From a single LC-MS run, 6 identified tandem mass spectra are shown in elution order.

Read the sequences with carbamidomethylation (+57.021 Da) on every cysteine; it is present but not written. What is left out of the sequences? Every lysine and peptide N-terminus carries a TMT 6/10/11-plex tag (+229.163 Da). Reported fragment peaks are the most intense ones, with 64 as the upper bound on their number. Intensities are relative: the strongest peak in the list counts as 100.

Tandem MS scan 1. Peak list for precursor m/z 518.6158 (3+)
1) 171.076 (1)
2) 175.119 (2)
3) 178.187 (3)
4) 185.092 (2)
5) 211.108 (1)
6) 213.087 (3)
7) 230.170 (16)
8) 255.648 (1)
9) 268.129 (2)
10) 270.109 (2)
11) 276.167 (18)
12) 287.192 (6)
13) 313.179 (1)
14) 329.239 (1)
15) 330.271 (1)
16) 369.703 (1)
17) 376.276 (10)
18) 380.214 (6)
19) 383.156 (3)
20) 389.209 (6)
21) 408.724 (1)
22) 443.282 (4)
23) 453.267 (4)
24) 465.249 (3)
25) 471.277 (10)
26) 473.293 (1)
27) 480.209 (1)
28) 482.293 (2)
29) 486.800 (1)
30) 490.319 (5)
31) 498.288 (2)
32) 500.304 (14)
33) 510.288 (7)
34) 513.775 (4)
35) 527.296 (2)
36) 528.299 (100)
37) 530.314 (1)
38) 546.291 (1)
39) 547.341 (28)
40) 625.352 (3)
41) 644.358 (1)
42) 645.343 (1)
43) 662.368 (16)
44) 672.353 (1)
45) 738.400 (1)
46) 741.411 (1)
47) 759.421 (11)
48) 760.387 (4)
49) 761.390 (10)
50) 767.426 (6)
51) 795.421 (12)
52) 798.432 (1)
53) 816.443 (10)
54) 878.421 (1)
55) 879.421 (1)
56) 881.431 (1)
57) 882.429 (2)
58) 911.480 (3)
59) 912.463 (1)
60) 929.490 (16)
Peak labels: y1 +K (376.276) | y2 +N (490.319) | y3 +G (547.341) | y4 +D (662.368) | y5 +P (759.421) | y5++ (380.214) | y6 +G (816.443) | y6++ (408.724) | y7 +P(ox) (929.490) | y7++ (465.249) | y8++ +P (513.775) | b1 +G (287.192) | b3 +PS (471.277) | b4 +G (528.299) | b5 +P (625.352) | b6 +P(ox) (738.400) | b7 +G (795.421) | y2-NH3 (473.293) | y3-NH3 (530.314) | y4-H2O (644.358) | y4-NH3 (645.343) | y5-H2O (741.411) | y6-H2O (798.432) | y7-H2O (911.480) | y7-NH3 (912.463) | b3-H2O (453.267) | b4-H2O (510.288) | a3 (443.282) | a4 (500.304) | a7 (767.426) | internal P(ox)G (171.076) | internal PS (185.092) | internal PP(ox) (211.108) | internal PD (213.087) | internal GPP(ox) (268.129) | internal GPD (270.109) | internal P(ox)GPD (383.156) | internal PP(ox)GPD (480.209) | whole tag (230.170)
Putative peptide: GPSGPP(ox)GPDGNK
Est. probability: 90%
Species: Homo sapiens

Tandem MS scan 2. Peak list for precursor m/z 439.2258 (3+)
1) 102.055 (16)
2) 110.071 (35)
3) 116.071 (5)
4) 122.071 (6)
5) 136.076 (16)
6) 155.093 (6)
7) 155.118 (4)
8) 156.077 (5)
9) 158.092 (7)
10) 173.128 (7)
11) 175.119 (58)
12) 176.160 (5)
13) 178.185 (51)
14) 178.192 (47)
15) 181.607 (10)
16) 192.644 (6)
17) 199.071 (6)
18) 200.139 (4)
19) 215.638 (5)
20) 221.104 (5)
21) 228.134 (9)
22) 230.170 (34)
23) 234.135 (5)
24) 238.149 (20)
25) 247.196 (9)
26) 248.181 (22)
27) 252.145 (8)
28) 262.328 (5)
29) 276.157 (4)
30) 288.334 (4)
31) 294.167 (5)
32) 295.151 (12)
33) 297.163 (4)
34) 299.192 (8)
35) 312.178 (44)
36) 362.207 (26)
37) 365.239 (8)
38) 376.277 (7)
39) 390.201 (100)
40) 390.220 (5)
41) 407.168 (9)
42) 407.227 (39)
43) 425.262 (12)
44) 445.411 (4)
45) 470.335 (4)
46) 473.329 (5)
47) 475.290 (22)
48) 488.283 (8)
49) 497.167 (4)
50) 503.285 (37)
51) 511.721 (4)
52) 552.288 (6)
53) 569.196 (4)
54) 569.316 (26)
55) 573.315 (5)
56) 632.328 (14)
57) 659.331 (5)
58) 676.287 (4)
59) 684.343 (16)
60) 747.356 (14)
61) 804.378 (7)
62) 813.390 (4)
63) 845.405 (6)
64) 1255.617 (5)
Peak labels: y1 +R (175.119) | y2 +H (312.178) | y3 +I (425.262) | y5 +GS (569.316) | y6 +D (684.343) | y7 +E (813.390) | b1 +C (390.201) | b2 +I (503.285) | b3 +E (632.328) | b4 +D (747.356) | b5 +G (804.378) | y1-NH3 (158.092) | y2-H2O (294.167) | y2-NH3 (295.151) | y5-NH3 (552.288) | y5-H2O++ (276.157) | a1 (362.207) | a2 (475.290) | E immonium (102.055) | H immonium (110.071) | whole tag (230.170)
Putative peptide: CIEDGSIHR
Est. probability: 99%
Species: Homo sapiens
Termini: one end was not made by the enzyme

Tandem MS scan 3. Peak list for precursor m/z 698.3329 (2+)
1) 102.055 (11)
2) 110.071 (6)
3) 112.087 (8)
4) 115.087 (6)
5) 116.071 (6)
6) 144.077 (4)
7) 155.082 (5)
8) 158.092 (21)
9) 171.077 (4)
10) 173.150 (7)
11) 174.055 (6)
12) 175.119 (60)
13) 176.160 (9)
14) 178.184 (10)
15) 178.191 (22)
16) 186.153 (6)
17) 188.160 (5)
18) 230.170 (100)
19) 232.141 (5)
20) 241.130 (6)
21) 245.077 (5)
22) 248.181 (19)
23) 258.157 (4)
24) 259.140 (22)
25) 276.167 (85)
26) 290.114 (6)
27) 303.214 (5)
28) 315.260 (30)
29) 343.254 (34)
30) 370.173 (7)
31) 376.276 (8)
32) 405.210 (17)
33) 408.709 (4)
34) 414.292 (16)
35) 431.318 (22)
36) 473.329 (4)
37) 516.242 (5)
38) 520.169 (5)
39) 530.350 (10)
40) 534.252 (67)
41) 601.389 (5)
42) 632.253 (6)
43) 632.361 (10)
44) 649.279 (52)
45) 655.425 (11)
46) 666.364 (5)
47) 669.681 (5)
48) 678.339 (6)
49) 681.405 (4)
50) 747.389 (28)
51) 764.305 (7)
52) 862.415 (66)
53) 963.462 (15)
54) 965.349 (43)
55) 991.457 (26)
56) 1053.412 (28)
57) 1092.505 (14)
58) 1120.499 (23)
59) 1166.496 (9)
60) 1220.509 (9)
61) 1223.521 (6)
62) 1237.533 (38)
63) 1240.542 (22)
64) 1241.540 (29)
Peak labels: y1 +R (175.119) | y2 +T (276.167) | y3 +E (405.210) | y4 +E (534.252) | y5 +D (649.279) | y6 +D (764.305) | y8 +AW(diox) (1053.412) | b1 +I (343.254) | b2 +A (414.292) | b3 +W(diox) (632.361) | b4 +D (747.389) | b5 +D (862.415) | b6 +E (991.457) | b7 +E (1120.499) | y1-NH3 (158.092) | y2-H2O (258.157) | y2-NH3 (259.140) | y4-H2O (516.242) | y5-NH3 (632.253) | y7-NH3 (965.349) | a1 (315.260) | a6 (963.462) | a7 (1092.505) | internal DE (245.077) | internal AW(diox) (290.114) | internal AW(diox)DD (520.169) | E immonium (102.055) | R-NH3 immonium (112.087) | whole tag (230.170)
Putative peptide: IAW(diox)DDEETR
Est. probability: 90%
Species: Homo sapiens

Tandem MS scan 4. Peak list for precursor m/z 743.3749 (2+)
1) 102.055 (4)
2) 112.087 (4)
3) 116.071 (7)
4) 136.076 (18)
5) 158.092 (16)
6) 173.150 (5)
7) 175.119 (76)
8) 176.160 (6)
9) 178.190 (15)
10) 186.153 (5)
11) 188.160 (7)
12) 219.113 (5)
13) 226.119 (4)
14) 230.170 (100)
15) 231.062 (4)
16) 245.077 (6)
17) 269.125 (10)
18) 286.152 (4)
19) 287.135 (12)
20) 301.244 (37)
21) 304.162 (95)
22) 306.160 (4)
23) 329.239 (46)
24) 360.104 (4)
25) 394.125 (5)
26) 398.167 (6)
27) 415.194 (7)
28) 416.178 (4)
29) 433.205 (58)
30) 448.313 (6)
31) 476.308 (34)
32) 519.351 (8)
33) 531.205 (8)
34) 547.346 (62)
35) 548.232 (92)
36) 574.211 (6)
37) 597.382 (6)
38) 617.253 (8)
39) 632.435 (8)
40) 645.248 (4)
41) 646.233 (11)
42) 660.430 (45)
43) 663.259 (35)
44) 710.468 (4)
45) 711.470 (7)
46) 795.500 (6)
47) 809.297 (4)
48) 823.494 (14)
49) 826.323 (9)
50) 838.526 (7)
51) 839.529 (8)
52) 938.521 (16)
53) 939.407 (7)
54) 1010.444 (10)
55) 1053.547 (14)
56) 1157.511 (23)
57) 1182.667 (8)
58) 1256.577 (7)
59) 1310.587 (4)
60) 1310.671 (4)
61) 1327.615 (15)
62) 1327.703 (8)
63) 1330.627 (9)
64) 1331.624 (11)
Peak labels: y1 +R (175.119) | y2 +E (304.162) | y3 +E (433.205) | y4 +D (548.232) | y5 +N(deam) (663.259) | y6 +Y (826.323) | y7 +L (939.407) | y8 +A (1010.444) | y9 +F (1157.511) | b1 +V (329.239) | b2 +F (476.308) | b3 +A (547.346) | b4 +L (660.430) | b5 +Y (823.494) | b6 +N(deam) (938.521) | b7 +D (1053.547) | y1-NH3 (158.092) | y2-H2O (286.152) | y2-NH3 (287.135) | y3-H2O (415.194) | y3-NH3 (416.178) | y4-NH3 (531.205) | y5-H2O (645.248) | y5-NH3 (646.233) | y6-NH3 (809.297) | a1 (301.244) | a2 (448.313) | a3 (519.351) | a4 (632.435) | a5 (795.500) | internal FA (219.113) | internal N(deam)D (231.062) | internal DE (245.077) | internal N(deam)DE (360.104) | internal YN(deam)D (394.125) | E immonium (102.055) | R-NH3 immonium (112.087) | Y immonium (136.076) | whole tag (230.170)
Putative peptide: VFALYN(deam)DEER
Est. probability: 99%
Species: Homo sapiens

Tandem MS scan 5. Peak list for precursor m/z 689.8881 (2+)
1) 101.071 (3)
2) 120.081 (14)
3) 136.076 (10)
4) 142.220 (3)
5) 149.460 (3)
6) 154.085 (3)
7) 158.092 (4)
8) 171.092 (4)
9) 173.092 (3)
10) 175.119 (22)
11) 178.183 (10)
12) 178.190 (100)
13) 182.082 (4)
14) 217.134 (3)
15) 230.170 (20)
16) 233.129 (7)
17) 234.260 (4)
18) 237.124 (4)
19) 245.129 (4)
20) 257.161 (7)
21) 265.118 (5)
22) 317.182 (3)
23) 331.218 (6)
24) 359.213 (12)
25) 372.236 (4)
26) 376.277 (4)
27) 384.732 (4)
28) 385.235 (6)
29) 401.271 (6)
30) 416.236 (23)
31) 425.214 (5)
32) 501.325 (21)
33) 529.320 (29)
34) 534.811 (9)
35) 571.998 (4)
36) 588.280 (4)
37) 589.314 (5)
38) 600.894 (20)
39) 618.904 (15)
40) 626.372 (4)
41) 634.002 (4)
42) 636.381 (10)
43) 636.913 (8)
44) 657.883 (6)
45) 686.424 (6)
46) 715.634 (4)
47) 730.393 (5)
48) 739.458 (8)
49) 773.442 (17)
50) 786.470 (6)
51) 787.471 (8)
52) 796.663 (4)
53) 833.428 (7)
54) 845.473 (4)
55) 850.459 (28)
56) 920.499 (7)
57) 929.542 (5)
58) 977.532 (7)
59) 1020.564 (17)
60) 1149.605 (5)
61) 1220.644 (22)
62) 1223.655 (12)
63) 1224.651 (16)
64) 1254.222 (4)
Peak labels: y1 +R (175.119) | y7 (850.459) | y9 +GI (1020.564) | b1 +Q(deam) (359.213) | b2 +G (416.236) | b3 +I (529.320) | b4 +P (626.372) | b5 +F (773.442) | b7 +FG (977.532) | y1-NH3 (158.092) | y2-NH3 (257.161) | y5-NH3 (589.314) | y7-NH3 (833.428) | a1 (331.218) | a3 (501.325) | Q immonium (101.071) | F immonium (120.081) | whole tag (230.170)
Putative peptide: Q(deam)GIPFFGQVR
Est. probability: 99%
Species: Homo sapiens

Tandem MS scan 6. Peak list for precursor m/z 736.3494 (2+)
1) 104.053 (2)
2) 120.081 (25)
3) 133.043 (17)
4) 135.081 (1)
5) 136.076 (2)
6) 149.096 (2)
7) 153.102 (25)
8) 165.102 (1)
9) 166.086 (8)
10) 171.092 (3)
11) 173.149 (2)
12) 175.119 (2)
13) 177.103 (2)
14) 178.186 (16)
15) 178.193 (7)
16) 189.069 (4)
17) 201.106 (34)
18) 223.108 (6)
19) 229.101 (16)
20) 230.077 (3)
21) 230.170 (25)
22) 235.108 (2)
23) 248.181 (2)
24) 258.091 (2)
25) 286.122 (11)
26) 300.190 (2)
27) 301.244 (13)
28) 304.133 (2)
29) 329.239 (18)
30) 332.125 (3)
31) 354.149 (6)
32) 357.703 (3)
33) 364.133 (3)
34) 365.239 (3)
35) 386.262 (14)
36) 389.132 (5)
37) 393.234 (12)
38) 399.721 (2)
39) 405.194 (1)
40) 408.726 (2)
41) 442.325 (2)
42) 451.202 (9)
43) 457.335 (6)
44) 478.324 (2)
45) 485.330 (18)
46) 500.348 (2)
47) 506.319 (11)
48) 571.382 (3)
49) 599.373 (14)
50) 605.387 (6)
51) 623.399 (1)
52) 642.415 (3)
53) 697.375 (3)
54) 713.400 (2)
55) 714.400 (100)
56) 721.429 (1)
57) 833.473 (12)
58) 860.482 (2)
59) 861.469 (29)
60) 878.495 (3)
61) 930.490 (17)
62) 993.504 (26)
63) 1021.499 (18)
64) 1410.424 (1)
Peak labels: y1 +F (166.086) | y2 +G (223.108) | y3 +M (354.149) | y4 +P (451.202) | b1 +V (329.239) | b2 +G (386.262) | b3 +V (485.330) | b4 +N (599.373) | b5 +D (714.400) | b6 +F (861.469) | b7 +C (1021.499) | b5-NH3 (697.375) | a1 (301.244) | a3 (457.335) | a4 (571.382) | a6 (833.473) | a7 (993.504) | internal MG (189.069) | internal PM-CO (201.106) | internal PM (229.101) | internal ND (230.077) | internal CP (258.091) | internal PMG (286.122) | internal CPM (389.132) | M immonium (104.053) | F immonium (120.081) | C(cam) immonium (133.043) | whole tag (230.170)
Putative peptide: VGVNDFCPMGF
Est. probability: 99%
Species: Homo sapiens
Termini: one end was not made by the enzyme

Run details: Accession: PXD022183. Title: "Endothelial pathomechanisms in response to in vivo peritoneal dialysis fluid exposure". The sample under study is from Homo sapiens. Enzymatic digestion was performed using trypsin. MS2 spectra: HCD, acquired on Q Exactive.